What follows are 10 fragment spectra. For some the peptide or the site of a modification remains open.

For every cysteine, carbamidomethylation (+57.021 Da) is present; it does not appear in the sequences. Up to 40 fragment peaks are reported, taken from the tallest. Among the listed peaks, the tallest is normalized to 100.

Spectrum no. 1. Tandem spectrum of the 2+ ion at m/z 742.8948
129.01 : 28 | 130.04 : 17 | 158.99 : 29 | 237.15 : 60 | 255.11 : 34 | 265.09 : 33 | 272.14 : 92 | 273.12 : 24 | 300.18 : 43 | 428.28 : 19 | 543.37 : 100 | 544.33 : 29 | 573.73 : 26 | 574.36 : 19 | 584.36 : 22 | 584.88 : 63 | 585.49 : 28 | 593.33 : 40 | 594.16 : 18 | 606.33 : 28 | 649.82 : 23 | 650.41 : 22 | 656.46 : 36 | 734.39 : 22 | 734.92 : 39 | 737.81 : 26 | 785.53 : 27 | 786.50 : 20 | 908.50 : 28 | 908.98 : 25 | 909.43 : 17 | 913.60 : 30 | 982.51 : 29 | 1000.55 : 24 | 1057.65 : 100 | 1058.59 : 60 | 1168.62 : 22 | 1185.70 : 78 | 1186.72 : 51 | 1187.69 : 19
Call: WLQGSQELPRE[Methyl]K - 0.65; or WLQGSQELPR[Methyl]EK - 0.25
The site of the modification is ambiguous.
Precursor neutral mass: 1483.775 Da
Ions assigned (first sequence):
272.14: a2
300.18: b2
428.28: b3
543.37: y4
584.36: y10-H2O++
593.33: y10++
649.82: y11++
656.46: y5
785.53: y6
913.60: y7
982.51: y8-H2O
1000.55: y8
1057.65: y9
1058.59: y9 isotope
1168.62: y10-NH3
1185.70: y10
1186.72: y10 isotope

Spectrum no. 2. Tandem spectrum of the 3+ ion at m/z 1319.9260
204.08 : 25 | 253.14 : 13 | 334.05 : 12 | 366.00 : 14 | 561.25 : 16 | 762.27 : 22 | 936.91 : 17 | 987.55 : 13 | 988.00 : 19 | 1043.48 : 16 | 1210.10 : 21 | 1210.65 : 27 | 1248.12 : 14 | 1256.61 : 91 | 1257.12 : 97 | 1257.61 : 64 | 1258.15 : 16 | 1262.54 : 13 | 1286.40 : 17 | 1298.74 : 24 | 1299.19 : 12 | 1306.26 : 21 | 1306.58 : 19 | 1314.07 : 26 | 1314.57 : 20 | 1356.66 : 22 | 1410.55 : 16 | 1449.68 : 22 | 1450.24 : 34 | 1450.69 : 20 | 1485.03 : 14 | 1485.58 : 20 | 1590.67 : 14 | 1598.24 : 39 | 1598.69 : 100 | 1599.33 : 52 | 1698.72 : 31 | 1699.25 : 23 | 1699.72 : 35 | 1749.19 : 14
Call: WM[Oxidation]QVSNPEAGETVPGGQAQ[Deamidated]TGASTESGRQEWSSTHPR - 0.30; or WM[Oxidation]QVSNPEAGETVPGGQ[Deamidated]AQTGASTESGRQEWSSTHPR - 0.20; or WM[Oxidation]QVSN[Deamidated]PEAGETVPGGQAQTGASTESGRQEWSSTHPR - 0.15; or WM[Oxidation]QVSNPEAGETVPGGQAQTGASTESGRQEWSSTHPR at M+1 - 0.10
Precursor neutral mass: 3956.756 Da
Ions assigned (first sequence):
936.91: y17++
987.55: y18++
988.00: b8
1248.12: y24-H2O++ or y24-NH3++
1257.12: y24++
1306.26: y25++
1314.07: prec-H2O+++
1356.66: y26++
1450.24: y28++
1485.58: y29++
1598.69: y31++
1599.33: b15
1699.72: y33++
1749.19: y34++

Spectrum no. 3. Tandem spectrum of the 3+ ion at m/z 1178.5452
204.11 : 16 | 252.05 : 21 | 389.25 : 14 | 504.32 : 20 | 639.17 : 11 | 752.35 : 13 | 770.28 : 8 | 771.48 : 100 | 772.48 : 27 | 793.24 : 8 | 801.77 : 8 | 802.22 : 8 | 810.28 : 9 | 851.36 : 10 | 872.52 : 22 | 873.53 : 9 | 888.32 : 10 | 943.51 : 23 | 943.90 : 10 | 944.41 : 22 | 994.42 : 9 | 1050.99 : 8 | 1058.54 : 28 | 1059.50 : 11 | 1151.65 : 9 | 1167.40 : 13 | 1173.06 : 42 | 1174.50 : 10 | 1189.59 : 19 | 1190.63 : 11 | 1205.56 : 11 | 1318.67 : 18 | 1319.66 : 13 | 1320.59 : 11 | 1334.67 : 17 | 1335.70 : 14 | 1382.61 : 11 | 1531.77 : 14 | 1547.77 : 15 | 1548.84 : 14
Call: NHEEEMKEFSNQVVGQ[Deamidated]VNVEM[Oxidation]DATPGIDLTR - 0.45; or NHEEEMKEFSNQVVGQVN[Deamidated]VEM[Oxidation]DATPGIDLTR - 0.30; or NHEEEMKEFSNQVVGQVNVEM[Oxidation]DATPGIDLTR at M+1 - 0.15
Source protein: Keratin, type I cytoskeletal 13 (KRT13, P13646); Precursor neutral mass: 3532.614 Da
Ions assigned (first sequence):
252.05: b2
389.25: y3
504.32: y4
639.17: b5
752.35: b12++ or b6-H2O
770.28: b6
771.48: y7
772.48: y7 isotope
801.77: b13++
851.36: b14++
872.52: y8
873.53: y8 isotope
888.32: y16++ or b23+++
943.51: y9
994.42: b17++
1050.99: b18++
1058.54: y10
1059.50: y10 isotope
1174.50: b9
1205.56: y11
1318.67: y24++
1334.67: y12
1335.70: y12 isotope
1547.77: y14
1548.84: y14 isotope

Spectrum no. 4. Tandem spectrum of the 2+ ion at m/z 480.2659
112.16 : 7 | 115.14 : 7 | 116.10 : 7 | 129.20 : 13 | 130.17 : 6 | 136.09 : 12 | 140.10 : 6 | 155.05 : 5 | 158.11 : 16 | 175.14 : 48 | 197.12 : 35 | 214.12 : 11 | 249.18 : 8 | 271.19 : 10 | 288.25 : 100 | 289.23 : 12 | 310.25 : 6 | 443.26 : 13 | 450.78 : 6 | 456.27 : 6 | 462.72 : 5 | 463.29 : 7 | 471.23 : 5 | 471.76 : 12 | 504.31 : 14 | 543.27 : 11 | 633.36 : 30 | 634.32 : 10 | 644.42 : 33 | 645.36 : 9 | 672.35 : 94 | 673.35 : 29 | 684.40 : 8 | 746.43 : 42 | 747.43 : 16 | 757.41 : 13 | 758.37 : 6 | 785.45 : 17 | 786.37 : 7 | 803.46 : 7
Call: none found
Precursor neutral mass: 958.517 Da

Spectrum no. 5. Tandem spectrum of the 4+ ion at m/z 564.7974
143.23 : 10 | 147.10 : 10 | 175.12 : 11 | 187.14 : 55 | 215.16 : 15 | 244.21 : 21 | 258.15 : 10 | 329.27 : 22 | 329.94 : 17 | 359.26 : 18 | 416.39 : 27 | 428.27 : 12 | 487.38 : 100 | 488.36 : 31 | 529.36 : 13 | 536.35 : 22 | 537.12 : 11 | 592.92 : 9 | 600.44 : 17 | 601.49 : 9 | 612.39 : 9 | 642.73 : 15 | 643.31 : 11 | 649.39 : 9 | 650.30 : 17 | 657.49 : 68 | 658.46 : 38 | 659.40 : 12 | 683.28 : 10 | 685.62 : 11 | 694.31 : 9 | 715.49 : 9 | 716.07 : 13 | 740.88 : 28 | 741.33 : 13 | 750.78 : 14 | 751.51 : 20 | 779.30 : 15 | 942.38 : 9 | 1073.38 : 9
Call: VAVVCVSNINRSMEAHSILR at M+1 - 0.15; or KEAEAFLEKYGYLNEQVPK - 0.05; or VAVVCVSNIN[Deamidated]RSMEAHSILR - 0.05
Precursor neutral mass: 2255.160 Da (M+1 peak)
Ions assigned (first sequence):
143.23: a2
175.12: y1
529.36: b5
600.44: y10++ or a6
650.30: b12++
657.49: y11++
715.49: b7
716.07: b13++
942.38: b9

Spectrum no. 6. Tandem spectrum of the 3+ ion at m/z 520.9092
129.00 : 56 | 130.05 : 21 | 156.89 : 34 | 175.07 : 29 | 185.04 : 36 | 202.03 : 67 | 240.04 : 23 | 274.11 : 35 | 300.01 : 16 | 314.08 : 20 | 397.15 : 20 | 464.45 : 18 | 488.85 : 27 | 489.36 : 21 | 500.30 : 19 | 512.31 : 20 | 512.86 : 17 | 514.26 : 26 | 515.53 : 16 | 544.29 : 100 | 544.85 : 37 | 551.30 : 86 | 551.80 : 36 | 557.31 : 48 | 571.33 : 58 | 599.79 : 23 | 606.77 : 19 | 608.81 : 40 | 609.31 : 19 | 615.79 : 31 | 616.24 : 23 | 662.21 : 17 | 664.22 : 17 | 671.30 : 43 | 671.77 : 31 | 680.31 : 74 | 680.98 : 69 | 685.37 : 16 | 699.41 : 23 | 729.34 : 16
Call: SNEE[Methyl]GSEEKGPEVR - 0.40; or SNE[Methyl]EGSEEKGPEVR - 0.20; or SNEEGSE[Methyl]EKGPEVR - 0.10; or SNEEGSEEKGPE[Methyl]VR - 0.10
The site of the modification is ambiguous.
Precursor neutral mass: 1559.706 Da
Ions assigned (first sequence):
175.07: y1
202.03: b2
274.11: y2
314.08: b3-NH3
500.30: y4
544.29: y10++
557.31: y5
606.77: y11-H2O++
615.79: y11++
680.31: y12++
685.37: y6

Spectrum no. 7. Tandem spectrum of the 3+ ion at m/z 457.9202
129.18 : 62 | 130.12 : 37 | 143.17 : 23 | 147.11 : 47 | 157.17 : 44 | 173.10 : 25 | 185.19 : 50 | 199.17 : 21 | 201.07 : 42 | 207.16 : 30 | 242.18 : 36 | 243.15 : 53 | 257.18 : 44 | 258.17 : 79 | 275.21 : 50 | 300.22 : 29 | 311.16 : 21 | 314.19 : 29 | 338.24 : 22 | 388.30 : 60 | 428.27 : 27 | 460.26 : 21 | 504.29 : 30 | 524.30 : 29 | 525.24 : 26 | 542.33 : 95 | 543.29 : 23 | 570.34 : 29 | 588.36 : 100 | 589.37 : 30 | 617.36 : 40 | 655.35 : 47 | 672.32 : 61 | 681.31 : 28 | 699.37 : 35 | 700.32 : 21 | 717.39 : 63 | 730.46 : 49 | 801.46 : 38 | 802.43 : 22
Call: unassigned
Precursor neutral mass: 1370.739 Da

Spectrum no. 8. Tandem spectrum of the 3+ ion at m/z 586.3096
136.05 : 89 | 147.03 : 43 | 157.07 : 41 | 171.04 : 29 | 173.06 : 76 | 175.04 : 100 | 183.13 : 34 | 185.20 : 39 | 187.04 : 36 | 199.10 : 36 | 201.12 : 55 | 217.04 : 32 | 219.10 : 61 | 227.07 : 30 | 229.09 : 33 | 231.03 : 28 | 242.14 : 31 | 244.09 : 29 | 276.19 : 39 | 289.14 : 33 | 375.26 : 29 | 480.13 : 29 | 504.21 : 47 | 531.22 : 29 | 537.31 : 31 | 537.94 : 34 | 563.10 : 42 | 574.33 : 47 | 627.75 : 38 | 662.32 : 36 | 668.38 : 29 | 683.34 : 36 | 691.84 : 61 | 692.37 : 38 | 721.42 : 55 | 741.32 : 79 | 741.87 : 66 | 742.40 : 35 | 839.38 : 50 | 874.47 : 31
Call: not identified
Precursor neutral mass: 1755.907 Da

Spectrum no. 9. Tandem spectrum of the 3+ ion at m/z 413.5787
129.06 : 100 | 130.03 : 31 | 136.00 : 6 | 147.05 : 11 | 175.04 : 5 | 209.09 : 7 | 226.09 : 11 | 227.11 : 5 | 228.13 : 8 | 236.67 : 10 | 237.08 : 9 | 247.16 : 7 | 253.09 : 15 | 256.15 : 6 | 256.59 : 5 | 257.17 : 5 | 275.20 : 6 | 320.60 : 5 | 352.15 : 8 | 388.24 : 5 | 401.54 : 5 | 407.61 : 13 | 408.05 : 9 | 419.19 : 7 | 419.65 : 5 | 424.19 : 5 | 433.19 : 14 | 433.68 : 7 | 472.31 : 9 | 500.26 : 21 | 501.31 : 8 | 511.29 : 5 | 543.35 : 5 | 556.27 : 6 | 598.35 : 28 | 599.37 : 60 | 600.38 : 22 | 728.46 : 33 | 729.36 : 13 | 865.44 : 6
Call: LRSE[Methyl]IDHVKK - 0.55; or LRSEID[Methyl]HVKK - 0.25; or LR[Methyl]SEIDHVKK - 0.05
The site of the modification is ambiguous.
Precursor neutral mass: 1237.714 Da
Ions assigned (first sequence):
129.06: y1-H2O
147.05: y1
253.09: b2-NH3
256.15: y4++
275.20: y2
407.61: prec-H2O+++
424.19: b7-H2O++
472.31: a4
500.26: b4
501.31: b4 isotope
511.29: y4
728.46: b6
729.36: b6 isotope
865.44: b7

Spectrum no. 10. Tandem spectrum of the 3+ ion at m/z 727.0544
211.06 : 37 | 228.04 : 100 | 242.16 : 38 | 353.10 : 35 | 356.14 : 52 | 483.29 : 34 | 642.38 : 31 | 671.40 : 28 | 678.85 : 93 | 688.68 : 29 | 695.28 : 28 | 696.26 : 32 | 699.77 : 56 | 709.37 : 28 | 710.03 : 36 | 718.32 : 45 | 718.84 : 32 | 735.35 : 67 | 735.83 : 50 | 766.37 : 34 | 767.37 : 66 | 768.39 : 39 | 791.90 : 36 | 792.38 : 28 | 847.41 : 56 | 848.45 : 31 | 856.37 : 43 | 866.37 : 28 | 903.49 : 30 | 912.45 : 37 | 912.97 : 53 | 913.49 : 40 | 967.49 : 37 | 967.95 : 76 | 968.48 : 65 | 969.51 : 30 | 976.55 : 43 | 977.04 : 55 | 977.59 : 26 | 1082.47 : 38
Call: VQQLQISVDQHGD[Methyl]NLKNTK - 0.25; or VQQLQISVDQHGDNLK[Methyl]NTK - 0.10
The site of the modification is ambiguous.
Precursor neutral mass: 2178.141 Da
Ions assigned (first sequence):
228.04: b2
356.14: b3
642.38: y11++
735.35: y13++
791.90: y14++
856.37: y15++
903.49: y8
912.97: y16++
976.55: y17++

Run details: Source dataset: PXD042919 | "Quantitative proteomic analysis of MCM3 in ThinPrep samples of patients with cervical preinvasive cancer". Source organism: Homo sapiens. The protease here was trypsin. Fragment m/z values are accurate only to about 0.5.